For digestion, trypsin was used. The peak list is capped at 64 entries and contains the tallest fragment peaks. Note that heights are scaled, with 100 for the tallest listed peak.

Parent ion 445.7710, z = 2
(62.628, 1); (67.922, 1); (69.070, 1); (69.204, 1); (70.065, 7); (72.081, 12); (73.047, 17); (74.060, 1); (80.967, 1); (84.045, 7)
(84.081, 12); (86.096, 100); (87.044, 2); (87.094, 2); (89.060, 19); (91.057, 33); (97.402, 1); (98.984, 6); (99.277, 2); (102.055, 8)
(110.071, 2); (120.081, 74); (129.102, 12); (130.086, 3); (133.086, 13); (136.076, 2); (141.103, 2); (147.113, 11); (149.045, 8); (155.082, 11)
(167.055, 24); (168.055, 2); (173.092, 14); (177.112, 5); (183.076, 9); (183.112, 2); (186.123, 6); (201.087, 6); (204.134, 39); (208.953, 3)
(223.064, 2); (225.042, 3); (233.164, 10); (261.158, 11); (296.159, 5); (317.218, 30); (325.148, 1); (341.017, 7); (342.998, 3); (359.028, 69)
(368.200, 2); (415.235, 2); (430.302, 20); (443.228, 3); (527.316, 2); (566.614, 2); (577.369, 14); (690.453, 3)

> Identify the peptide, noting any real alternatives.
1) EALFILGK (confidence 0.99)

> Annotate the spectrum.
147.113  y1
204.134  y2
317.218  y3
430.302  y4
577.369  y5
690.453  y6
201.087  b2
129.102  y1-H2O
130.086  y1-NH3
186.123  y2-H2O
183.076  b2-H2O
296.159  b3-H2O
443.228  b4-H2O
102.055  a1
173.092  a2
233.164  int LF-CO
261.158  int LF
84.045  Imm-E-H2O
84.081  Imm-K-NH3
86.096  Imm-L/I
120.081  Imm-F

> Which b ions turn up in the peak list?
b2.

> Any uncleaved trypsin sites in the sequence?
Zero missed sites.

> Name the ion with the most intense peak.
The ion at m/z 86.096 is Imm-L/I, corresponding to the immonium ion of leucine or isoleucine.